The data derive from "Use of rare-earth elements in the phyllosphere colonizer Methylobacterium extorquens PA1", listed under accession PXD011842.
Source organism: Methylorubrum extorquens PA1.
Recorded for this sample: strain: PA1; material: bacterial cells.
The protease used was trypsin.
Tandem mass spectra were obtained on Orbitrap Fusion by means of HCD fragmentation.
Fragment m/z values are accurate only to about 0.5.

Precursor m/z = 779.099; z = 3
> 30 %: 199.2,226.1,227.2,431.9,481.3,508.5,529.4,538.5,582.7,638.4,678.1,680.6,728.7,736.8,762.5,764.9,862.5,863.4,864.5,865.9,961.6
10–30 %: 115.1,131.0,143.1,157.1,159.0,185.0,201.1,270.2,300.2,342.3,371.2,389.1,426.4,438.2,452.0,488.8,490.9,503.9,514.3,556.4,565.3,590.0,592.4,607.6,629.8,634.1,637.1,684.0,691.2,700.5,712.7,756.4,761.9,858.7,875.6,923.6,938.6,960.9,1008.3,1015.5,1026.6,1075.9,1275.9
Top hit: LRPQPVAILSAEVVPQEFDAR (0.99)
Modified residues: none | Matched intensity: 34% | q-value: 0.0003 | Source protein: tRNA pseudouridine synthase A (truA, A9W377) | Protein positions: 83-103 | Organism: Methylorubrum extorquens
Labelled peaks:
y(4)	508.5
y(7)	862.5
y(7)^2+	431.9
y(8)	961.6
y(8)^2+	481.3
b(2)	270.2
b(5)	592.4
b(7)	762.5
b(8)	875.6
b(10)	1075.9
b(10)^2+	538.5
b(12)	1275.9
b(12)^2+	638.4
b(8)-NH3	858.7
b(10)-H2O^2+	529.4
b(14)-H2O^2+	728.7
y(7) 13C	863.4